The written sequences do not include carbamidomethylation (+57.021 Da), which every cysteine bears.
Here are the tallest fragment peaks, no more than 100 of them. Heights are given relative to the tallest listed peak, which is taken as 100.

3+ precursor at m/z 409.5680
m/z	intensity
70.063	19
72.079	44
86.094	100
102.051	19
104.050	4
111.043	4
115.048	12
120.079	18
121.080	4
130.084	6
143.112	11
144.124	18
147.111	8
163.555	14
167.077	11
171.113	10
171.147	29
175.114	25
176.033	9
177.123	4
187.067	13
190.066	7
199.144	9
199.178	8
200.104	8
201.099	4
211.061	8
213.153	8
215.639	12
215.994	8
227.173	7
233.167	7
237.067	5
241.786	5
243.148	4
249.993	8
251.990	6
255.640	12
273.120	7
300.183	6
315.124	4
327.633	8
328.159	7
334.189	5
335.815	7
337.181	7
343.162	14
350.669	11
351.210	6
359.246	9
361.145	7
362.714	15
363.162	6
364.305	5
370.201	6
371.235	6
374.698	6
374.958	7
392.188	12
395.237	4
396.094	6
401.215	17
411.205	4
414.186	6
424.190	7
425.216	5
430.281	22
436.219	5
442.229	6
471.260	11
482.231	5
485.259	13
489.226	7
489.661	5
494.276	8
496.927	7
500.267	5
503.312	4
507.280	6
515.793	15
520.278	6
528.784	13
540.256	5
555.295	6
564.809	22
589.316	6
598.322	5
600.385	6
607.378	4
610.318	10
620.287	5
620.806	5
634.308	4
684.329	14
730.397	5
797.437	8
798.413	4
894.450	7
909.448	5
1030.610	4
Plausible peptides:
- AVQAQEGIAALR [95%]
Modified residues: none
Chemical formula: C52H91N17O17
Monoisotopic mass: 1225.6779 Da
Intensity explained: 25%
Cleavages seen: 6 of 11
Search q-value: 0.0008
Source protein: Cell division protein FtsZ-2-2-like protein (L484_015396, W9RNX7)
Position in protein: 258-269
Neutral mass: 1225.682 Da
Order not shown by the fragments: A1-V2, Q3-A4, Q5-E6, A10-R12
Matched peaks: imm(L/I) 86.094, imm(V) 72.079, y4 430.281, b7 684.329, y10^2 528.784, y4^2 215.639, b2 171.113, y3 359.246, int. QAQ 328.159, b4 370.201, y6 600.385, y10-NH3^2 520.278

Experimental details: The sample was prepared from Morus alba. The sample: material: suspension culture cells; extract: total protein, phenol extraction, tryptic digest. Protein cleavage by trypsin. Run on 6550 iFunnel Q-TOF LC/MS, fragmented with CID.